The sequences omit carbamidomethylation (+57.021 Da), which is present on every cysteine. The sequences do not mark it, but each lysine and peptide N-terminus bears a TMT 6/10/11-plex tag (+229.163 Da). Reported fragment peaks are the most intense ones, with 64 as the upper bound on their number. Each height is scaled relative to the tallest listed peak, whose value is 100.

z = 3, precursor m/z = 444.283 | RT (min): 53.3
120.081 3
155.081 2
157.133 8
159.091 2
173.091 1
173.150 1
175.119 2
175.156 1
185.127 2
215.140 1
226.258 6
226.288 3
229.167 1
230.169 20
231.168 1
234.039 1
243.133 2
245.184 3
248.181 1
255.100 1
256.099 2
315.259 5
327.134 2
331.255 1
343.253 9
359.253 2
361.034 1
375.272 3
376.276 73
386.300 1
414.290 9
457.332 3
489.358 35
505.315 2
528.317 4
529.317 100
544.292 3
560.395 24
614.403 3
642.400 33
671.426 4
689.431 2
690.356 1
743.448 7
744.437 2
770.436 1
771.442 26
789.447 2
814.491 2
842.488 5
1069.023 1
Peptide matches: {"IADIEALK": "more likely than not", "LADLEALK": "less likely"}
Precursor neutral mass: 1329.827 Da
Matched peaks, taking the likeliest candidate: {"b3": 529.32, "y1": 376.28, "y2": 489.36, "b4": 642.40, "b5": 771.44, "y3": 560.40, "tag ion": 230.17, "b1": 343.25, "b2": 414.29, "internal AL-CO": 157.13, "a5": 743.45, "a1": 315.26, "y4-H2O": 671.43, "y2 2+": 245.18, "a4": 614.40, "y4": 689.43, "internal AL": 185.13, "internal IE": 243.13, "internal IE-CO": 215.14, "a2": 386.30}

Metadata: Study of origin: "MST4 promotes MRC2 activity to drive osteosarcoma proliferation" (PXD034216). The sample originates from Homo sapiens. Sample conditions: strain: SaOS-2; material: osteosarcoma cells; tmt mix: MST4 overexpression and empty vector control, three replicates each. Digestion of the proteins employed trypsin. MS2 spectra: HCD, acquired on Orbitrap Fusion.